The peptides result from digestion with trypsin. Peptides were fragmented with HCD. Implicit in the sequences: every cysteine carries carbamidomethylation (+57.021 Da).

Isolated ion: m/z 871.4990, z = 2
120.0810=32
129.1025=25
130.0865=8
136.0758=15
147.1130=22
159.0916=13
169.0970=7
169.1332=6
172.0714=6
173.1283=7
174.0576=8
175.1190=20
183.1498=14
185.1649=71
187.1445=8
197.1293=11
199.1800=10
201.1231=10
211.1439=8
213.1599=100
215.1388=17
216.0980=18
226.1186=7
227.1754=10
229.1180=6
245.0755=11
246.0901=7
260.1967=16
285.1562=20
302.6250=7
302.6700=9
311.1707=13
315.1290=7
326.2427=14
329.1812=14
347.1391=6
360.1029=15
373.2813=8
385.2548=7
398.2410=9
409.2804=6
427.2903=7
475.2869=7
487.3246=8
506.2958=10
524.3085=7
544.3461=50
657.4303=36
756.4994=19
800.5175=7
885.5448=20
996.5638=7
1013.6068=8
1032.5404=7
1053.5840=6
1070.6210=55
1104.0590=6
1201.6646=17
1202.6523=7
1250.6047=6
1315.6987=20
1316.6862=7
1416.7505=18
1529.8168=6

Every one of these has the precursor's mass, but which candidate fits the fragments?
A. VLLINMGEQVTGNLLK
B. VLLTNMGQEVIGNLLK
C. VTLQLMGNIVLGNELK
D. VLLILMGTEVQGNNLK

Result: B, VLLTNMGQEVIGNLLK. Number of matched b and y ions: 9 for A, 16 for B, 4 for C and 6 for D.

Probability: 99%
Marked peaks: y1-H2O at 129.1025 | y1-NH3 at 130.0865 | y1 at 147.1130 | int(GN) at 172.0714 | a2 at 185.1649 | int(LT-CO) at 187.1445 | int(LT-H2O) at 197.1293 | int(LL-CO) at 199.1800 | int(EV-CO) at 201.1231 | b2 at 213.1599 | int(LT) at 215.1388 | int(TN) at 216.0980 | int(LL) at 227.1754 | int(EV) at 229.1180 | int(NM) at 246.0901 | y2 at 260.1967 | int(IGN) at 285.1562 | int(LTN-H2O) at 311.1707 | int(GQE) at 315.1290 | b3 at 326.2427 | int(LTN) at 329.1812 | int(TNM) at 347.1391 | y3 at 373.2813 | int(IGNL) at 398.2410 | b4-H2O at 409.2804 | b4 at 427.2903 | y4 at 487.3246 | b5-NH3 at 524.3085 | y5 at 544.3461 | y6 at 657.4303 | y7 at 756.4994 | y8 at 885.5448 | y9-NH3 at 996.5638 | y9 at 1013.6068 | y10-NH3 at 1053.5840 | y10 at 1070.6210 | y11 at 1201.6646 | y12 at 1315.6987 | y13 at 1416.7505